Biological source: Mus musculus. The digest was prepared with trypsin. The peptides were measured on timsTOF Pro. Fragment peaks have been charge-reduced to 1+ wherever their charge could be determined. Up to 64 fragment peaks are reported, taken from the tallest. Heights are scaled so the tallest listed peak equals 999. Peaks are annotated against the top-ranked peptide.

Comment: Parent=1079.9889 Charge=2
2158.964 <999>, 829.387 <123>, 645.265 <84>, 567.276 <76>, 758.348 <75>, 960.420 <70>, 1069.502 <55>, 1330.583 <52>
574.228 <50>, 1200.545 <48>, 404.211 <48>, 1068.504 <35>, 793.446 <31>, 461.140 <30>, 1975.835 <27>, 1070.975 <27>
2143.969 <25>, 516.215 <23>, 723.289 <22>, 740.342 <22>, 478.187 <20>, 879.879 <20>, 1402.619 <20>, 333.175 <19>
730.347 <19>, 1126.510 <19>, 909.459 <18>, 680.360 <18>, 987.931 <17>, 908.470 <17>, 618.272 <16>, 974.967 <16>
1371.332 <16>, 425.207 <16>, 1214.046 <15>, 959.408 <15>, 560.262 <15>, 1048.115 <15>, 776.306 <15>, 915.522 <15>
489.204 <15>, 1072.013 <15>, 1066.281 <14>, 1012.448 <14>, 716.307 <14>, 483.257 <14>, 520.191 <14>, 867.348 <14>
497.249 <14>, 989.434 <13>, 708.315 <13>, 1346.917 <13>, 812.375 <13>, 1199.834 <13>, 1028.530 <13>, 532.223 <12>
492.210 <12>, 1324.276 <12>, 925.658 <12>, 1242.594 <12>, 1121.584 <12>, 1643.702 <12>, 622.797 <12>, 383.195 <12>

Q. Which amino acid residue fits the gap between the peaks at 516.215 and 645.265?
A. Measured gap 129.050 versus residue mass 129.043: a match to glutamate (E).

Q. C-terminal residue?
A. K = lysine.

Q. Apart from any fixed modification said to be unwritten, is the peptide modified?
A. Yes. Modification entry: carbamidomethylation on C6 and carbamidomethylation on C12.

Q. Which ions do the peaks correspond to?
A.
| m/z | ion |
|---|---|
| 333.175 | y3 +GEK |
| 404.211 | y4 +A |
| 567.276 | y5 +Y |
| 680.360 | y6 +I |
| 793.446 | y7 +I |
| 908.470 | y8 +D |
| 1068.504 | y9 +C(cam) |
| 1330.583 | y11 +MM |
| 959.408 | y17++ |
| 987.931 | y18++ +G |
| 516.215 | b6 |
| 645.265 | b7 +E |
| 758.348 | b8 +L |
| 829.387 | b9 +A |
| 960.420 | b10 +M |
| 740.342 | b8-H2O |
| 1070.975 | precursor-H2O++ |
| 2158.964 | precursor |
| 520.191 | int. MC(cam)DI |

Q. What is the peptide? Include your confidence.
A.
1. ALGGGC(cam)ELAMMC(cam)DIIYAGEK (prob. 99%)

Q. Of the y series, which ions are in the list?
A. y3, y4, y5, y6, y7, y8, y9, y11, y17 and y18.